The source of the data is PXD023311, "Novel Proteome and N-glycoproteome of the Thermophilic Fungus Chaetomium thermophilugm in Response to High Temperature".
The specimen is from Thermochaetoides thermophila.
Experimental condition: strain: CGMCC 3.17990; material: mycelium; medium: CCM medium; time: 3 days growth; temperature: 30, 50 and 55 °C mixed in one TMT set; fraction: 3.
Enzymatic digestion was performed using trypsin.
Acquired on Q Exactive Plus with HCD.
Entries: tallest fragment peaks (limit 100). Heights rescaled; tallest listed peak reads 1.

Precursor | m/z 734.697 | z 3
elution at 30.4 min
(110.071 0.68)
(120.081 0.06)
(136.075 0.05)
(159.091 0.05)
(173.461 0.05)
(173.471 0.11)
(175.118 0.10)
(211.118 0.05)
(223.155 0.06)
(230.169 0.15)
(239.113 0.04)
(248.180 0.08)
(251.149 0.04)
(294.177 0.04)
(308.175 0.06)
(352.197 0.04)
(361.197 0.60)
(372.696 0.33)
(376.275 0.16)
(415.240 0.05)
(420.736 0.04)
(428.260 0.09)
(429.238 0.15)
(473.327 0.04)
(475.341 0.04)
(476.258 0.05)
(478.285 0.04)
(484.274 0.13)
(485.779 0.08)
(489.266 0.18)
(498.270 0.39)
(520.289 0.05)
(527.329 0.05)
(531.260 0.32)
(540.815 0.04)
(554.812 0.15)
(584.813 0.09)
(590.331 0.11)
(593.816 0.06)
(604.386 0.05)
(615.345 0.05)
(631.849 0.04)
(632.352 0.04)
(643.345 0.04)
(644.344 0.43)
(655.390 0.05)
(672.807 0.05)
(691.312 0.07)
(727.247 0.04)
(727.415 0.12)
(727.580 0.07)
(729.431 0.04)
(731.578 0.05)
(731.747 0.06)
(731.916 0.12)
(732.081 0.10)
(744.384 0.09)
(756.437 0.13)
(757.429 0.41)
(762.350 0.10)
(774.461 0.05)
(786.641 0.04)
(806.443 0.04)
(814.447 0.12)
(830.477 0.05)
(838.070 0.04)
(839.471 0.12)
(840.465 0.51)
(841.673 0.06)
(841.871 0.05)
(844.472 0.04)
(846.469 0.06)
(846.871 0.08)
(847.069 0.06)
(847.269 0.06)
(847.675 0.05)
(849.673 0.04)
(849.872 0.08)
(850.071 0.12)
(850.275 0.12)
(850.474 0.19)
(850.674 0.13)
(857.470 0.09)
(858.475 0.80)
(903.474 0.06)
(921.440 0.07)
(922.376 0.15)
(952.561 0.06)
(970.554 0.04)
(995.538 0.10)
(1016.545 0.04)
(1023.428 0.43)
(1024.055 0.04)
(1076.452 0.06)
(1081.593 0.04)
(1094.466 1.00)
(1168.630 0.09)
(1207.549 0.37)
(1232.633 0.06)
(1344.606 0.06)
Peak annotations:
y9: 1094.466
b6: 858.475
imm H: 110.071
y2: 361.197
b6-H2O: 840.465
y8: 1023.428
b4: 644.344
b5: 757.429
b7²⁺: 498.270
y10: 1207.549
b3: 531.260
b7-H2O²⁺: 489.266
tag ion: 230.169
y7: 922.376
b8²⁺: 554.812
b9²⁺: 590.331
y6: 762.350
y1: 175.118
b7: 995.538
y5: 691.312
b15²⁺: 921.440
y11: 1344.606
y9-H2O: 1076.452
int HI-CO: 223.155
imm W: 159.091
int TH-CO: 211.118
y11²⁺: 672.807
a6: 830.477
a5: 729.431
int HI: 251.149
int ITH: 352.197
int TH: 239.113
b10-H2O²⁺ M+1: 632.352
b10-H2O²⁺: 631.849
Likeliest peptide: (+229.16)-DADIITHIATC(+57.02)ASQDWR
Match confidence: confident, 99%
Lower-ranked matches: none found
Monoisotopic mass: 2201.0738 Da
Intensity explained: 61%
Protein's organism: Chaetomium thermophilum
Measured neutral mass: 2201.069 Da